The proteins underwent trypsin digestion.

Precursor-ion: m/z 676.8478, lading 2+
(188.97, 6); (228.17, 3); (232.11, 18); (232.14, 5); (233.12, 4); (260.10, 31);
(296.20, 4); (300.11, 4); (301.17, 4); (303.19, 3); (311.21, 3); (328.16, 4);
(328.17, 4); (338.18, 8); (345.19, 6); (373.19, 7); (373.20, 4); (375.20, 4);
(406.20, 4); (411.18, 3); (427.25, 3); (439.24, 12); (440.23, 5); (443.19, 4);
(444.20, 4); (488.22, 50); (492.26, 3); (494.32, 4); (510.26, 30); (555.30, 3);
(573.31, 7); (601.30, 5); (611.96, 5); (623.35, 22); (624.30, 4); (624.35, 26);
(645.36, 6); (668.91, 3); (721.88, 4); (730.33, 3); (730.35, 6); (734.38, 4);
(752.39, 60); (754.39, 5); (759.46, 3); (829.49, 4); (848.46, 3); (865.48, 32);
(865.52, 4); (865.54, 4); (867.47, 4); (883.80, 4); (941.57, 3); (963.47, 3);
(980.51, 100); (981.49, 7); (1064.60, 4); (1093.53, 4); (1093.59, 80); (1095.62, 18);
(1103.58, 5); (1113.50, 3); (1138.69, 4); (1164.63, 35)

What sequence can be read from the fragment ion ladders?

Precursor m/z = 676.8478, charge = 2+, neutral mass = 1351.681 Da.

y series, read from the C-terminus, starting from water plus a proton (19.018):
y2 338.18: +319.16 = tentatively R + Y, order unknown
y3 439.24: +101.06 = T
y4 510.26: +71.02 = A
y5 623.35: +113.09 = L/I
y6 752.39: +129.04 = E
y7 865.48: +113.09 = L/I
y8 980.51: +115.03 = D
y9 1093.59: +113.08 = L/I
y10 1164.63: +71.04 = A
From the final y ion to the full peptide (MH+): 188.06 = M with the terminal +57.02

b ladder as read from the N-terminus, with a proton (1.007) as the base:
b2 260.10: +259.09 = tentatively C(+57.02) + V, or M + Q, order unknown
b3 373.19: +113.09 = L/I
b4 488.22: +115.03 = D
b5 601.30: +113.08 = L/I
b6 730.35: +129.05 = E

That gives (cam)-MALDLELAT{319.16}; these steps do not settle the rest. L = Leu or Ile.

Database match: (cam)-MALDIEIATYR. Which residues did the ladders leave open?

Gap 319.16 -> YR (319.164)
Its calculated mass is 1351.681 Da, and the precursor gives 1351.681.

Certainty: fairly high, 90%
Ion assignments: 980.51 = y8; 1093.59 = y9; 752.39 = y6; 488.22 = b4; 1164.63 = y10; 865.48 = y7; 260.10 = b2; 510.26 = y4; 623.35 = y5; 439.24 = y3; 338.18 = y2; 373.19 = b3; 730.35 = b6; 601.30 = b5; 734.38 = y6-H2O; 848.46 = y7-NH3; 492.26 = y4-H2O; 963.47 = y8-NH3